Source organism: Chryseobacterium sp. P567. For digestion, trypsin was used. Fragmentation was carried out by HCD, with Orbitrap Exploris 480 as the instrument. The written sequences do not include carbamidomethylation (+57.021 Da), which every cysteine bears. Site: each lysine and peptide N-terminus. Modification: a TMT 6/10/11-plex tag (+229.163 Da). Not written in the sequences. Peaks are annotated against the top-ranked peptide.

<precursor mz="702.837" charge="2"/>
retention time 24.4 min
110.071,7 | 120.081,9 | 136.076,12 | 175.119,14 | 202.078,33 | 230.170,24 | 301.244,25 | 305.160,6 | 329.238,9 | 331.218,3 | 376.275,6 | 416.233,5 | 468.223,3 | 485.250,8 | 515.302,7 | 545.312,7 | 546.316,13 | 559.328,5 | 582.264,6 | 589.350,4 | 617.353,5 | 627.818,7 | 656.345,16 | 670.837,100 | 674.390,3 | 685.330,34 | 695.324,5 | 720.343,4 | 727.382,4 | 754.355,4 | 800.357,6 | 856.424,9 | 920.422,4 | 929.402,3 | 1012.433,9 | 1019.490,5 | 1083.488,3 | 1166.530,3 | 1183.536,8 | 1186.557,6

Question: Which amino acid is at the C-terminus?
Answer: The residue is arginine (R).

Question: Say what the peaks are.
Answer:
- 175.119: y1 +R
- 485.250: y3 +YF
- 685.330: y5 +AE
- 800.357: y6 +N[+0.9840]
- 929.402: y7 +E
- 329.238: b1 +V
- 720.343: b4 +M[+15.9949]EN[+0.9840]
- 920.422: b6 +AE
- 1083.488: b7 +Y
- 305.160: y2-17
- 468.223: y3-17
- 1012.433: y8-64
- 656.345: b4-64
- 727.382: b5-64
- 856.424: b6-64
- 1019.490: b7-64
- 301.244: a1
- 670.837: parent-64(2+)
- 120.081: Imm-F
- 136.076: Imm-Y
- 230.170: whole tag

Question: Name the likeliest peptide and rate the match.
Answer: VM[+15.9949]EN[+0.9840]AEYFR (confidence 99%)

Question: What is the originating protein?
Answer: 2-amino-3-ketobutyrate coenzyme A ligase (kbl, A0A0N1KTB3, Chryseobacterium indologenes), residues 302 to 310; number of other genes with the same peptide: 1.

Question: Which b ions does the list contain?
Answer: b1, b4, b6 and b7.

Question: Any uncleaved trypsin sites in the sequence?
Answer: No.